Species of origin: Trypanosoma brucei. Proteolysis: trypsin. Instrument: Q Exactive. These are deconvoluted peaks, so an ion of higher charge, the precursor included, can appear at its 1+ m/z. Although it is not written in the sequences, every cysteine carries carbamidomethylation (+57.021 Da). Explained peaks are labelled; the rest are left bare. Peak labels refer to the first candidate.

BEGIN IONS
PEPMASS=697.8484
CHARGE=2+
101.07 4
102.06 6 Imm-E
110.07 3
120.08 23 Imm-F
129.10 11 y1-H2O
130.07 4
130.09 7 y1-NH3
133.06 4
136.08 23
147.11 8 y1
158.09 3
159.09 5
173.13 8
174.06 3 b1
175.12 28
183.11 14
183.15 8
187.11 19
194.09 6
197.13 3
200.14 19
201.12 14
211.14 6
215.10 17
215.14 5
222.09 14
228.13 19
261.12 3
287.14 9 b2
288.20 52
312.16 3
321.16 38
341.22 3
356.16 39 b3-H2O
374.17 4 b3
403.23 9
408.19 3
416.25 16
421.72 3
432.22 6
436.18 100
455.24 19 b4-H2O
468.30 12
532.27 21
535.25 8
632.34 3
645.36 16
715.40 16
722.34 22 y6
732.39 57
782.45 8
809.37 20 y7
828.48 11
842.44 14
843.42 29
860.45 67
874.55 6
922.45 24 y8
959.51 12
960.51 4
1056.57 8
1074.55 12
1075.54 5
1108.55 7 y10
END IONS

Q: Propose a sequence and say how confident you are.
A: [Acetyl]-MISVLSPSDFEK (0.99)